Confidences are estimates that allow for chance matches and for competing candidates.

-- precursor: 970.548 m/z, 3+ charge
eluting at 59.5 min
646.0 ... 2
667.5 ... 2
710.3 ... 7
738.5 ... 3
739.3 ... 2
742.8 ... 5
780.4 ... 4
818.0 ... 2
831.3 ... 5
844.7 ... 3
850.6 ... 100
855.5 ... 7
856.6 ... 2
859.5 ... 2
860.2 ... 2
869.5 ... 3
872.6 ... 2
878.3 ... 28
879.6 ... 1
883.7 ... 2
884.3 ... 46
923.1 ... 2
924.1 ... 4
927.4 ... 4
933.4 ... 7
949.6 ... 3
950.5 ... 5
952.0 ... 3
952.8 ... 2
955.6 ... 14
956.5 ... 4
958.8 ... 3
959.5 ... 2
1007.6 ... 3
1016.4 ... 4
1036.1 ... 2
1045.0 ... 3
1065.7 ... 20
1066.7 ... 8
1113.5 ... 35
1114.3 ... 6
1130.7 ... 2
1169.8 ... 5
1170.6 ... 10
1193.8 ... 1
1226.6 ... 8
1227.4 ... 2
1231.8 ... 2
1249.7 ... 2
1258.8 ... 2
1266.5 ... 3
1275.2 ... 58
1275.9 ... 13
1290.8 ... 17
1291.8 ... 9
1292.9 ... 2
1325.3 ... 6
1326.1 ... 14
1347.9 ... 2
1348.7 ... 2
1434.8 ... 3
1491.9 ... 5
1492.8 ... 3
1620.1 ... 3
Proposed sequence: IFTPLLH[+57.0215]QIELEKPKPIPYIYGSR
Confidence in the match: possible, 55%
Alternative assignments: IFTPLLHQIE[+57.0215]LEKPKPIPYIYGSR, unlikely, 10%
These differ only in where the modification sits.
Neutral mass: 2908.622 Da
Annotation (best match):
855.5 y7
1065.7 y9
1290.8 y11
646.0 y11++
831.3 y14++
1016.4 y17++
1113.5 y18++
1169.8 y19++
1275.2 y21++
884.3 y22+++
879.6 b7
1007.6 b8
1249.7 b10
1491.9 b12
1620.1 b13
923.1 b15++
950.5 y8-H2O
667.5 b6-H2O
856.6 y7 13C
1066.7 y9 13C
1291.8 y11 13C
1492.8 b12 13C

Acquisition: Sampled organism(s): Homo sapiens. Cleavage enzyme: trypsin. The fragmentation method was CID, and the measurements were made on LTQ Orbitrap. Fragment m/z values are accurate only to about 0.5.